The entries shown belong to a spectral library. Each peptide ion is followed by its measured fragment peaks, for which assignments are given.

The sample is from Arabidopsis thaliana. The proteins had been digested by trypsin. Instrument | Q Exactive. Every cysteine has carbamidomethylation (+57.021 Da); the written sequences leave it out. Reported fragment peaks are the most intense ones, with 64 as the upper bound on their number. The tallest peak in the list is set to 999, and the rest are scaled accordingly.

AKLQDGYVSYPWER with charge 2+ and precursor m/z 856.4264
129.1024,"517"
134.9931,"30"
136.0756,"50" [immonium Y]
147.1130,"31"
159.0919,"35" [immonium W]
175.1192,"140" [y1]
178.0533,"405"
197.1663,"27"
200.1391,"186" [b2]
201.1247,"34"
210.0253,"999"
212.0216,"100"
241.9976,"164"
242.1508,"37" [int. LQ]
270.1821,"59"
295.2125,"120" [b3-18]
313.2237,"104" [b3]
355.1617,"93"
357.1748,"28" [int. LQD]
396.0177,"34"
403.0504,"31"
427.9928,"41"
429.9907,"30"
441.2818,"30" [b4]
459.9590,"29"
483.2209,"31"
535.2834,"107"
556.3072,"111" [b5]
570.2685,"51" [y4-17]
587.2947,"190" [y4]
611.2762,"41"
669.8355,"45"
678.3434,"179"
745.4223,"314"
750.3589,"110" [y5]
837.3816,"179" [y6]
847.4253,"34" [parent-18^2+]
873.4789,"115"
936.4546,"209" [y7]
1129.5920,"50"
1156.5430,"348" [y9]
1271.5742,"315" [y10]
1355.6913,"146"
1382.5907,"58" [y11-17]
1399.6323,"204" [y11]
1512.7064,"175" [y12]
1513.7318,"103"
Posterior probability: 0.99

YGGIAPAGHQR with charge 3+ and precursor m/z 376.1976
84.0812,"221"
85.0110,"35"
86.0968,"523" [immonium L/I]
92.0168,"40"
96.8584,"70"
110.0714,"127" [immonium H]
120.0808,"216"
129.1022,"300"
130.0865,"60"
134.9468,"36"
136.0756,"999" [immonium Y]
143.1175,"36"
147.0440,"74"
147.1123,"46"
175.1188,"75" [y1]
187.1450,"44"
191.1180,"122"
221.0901,"49" [b2]
228.1349,"135" [int. GGI]
249.1592,"67"
333.1766,"257" [y6^2+]
358.0663,"119"
368.6964,"69" [y7^2+]
497.2582,"64" [y4]
532.3242,"127"
568.2903,"50" [y5]
665.3470,"353" [y6]
Posterior probability: 0.99